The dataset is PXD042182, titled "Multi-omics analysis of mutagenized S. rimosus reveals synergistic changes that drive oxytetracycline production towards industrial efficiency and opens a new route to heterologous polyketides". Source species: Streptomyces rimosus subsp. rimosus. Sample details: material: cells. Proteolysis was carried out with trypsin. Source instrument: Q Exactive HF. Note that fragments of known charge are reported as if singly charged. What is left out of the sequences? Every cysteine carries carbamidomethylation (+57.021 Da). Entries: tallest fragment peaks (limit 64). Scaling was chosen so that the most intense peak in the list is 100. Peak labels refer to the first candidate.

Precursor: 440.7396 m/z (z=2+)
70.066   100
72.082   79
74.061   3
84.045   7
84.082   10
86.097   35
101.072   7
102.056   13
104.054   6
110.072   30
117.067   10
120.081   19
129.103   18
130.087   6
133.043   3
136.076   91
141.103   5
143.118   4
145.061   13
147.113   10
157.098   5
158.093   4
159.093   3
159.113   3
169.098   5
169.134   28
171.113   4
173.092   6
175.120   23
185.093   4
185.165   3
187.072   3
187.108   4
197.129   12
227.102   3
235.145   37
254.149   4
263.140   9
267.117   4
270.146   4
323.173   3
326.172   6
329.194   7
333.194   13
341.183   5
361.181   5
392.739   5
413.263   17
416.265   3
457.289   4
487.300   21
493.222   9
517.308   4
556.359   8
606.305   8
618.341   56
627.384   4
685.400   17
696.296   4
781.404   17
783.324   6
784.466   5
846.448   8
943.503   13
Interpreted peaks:
* 175.120 = y(1)
* 416.265 = y(3)
* 487.300 = y(4)
* 618.341 = y(5)
* 781.404 = y(6)
* 263.140 = b(2)
* 158.093 = y(1)-NH3
* 235.145 = a(2)
* 72.082 = imm. V
* 84.045 = imm. Q-NH3
* 86.097 = imm. L/I
* 101.072 = imm. Q
* 104.054 = imm. M
* 136.076 = imm. Y
Suggested sequence: VYMAQLR
Conf.: 0.99
Molecular formula: C39H65N11O10S
Calculated monoisotopic mass: 879.4637 Da
Error: +1.1 ppm
From protein: KDP operon transcriptional regulatory protein KdpE (kdpE, A0ABY3YXN5)
Location: 196-202
Organism: Streptomyces rimosus
Order not shown by the fragments: Q5-L6